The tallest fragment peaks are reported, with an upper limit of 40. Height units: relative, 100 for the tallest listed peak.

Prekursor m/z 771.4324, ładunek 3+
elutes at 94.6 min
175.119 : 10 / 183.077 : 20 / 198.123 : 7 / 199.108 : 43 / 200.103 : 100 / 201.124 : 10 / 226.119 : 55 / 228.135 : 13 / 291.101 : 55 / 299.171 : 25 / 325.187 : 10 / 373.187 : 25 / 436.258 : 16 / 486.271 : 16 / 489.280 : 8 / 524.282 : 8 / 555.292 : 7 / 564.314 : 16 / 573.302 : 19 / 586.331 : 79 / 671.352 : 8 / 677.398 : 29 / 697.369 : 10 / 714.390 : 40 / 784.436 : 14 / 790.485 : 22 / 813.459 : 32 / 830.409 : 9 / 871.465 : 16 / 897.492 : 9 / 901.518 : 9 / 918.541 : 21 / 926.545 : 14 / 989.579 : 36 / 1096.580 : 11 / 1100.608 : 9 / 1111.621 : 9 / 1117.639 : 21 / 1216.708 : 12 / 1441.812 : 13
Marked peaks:
m/z 183.08: b2-NH3+
m/z 198.12: internal PQ-CO
m/z 200.10: b2+
m/z 201.12: y2-NH3+
m/z 226.12: internal PQ
m/z 228.14: internal QV
m/z 299.17: b3+
m/z 325.19: internal QVP
m/z 373.19: internal PQF
m/z 436.26: y4+
m/z 486.27: internal PQFL
m/z 524.28: b5+
m/z 564.31: y5+
m/z 573.30: internal PQFLS
m/z 671.35: b6+
m/z 677.40: y6+
m/z 784.44: b7+
m/z 790.49: y7+
m/z 871.47: b8+
m/z 901.52: y8-NH3+
m/z 918.54: y8+
m/z 989.58: y9+
m/z 1096.58: b10+
m/z 1100.61: y10-NH3+
m/z 1117.64: y10+
m/z 1216.71: y11+
m/z 1441.81: y13+
Likeliest peptide: AQVPQFLSPQVQAQLLQFAAK [99%]
Modifications: none | Precursor mass error: +2.8 ppm | Matched intensity: 63% | From protein: Trinucleotide repeat-containing gene 6C protein (Tnrc6c, Q3UHC0) | Position in protein: 1110-1130 | Measured neutral mass: 2311.275 Da | Stretches of unproven order: A1-Q2, P4-Q5, P9-Q10, F18-K21

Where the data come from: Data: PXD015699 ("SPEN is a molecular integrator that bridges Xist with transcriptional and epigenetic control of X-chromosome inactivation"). The sample is from Mus musculus. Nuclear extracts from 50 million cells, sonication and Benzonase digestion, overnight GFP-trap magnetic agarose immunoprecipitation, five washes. Sample conditions: material: nuclear extract; extract: GFP-trap immunoprecipitate. Proteins were subjected to digestion with trypsin. Acquired on Q Exactive HF-X with HCD.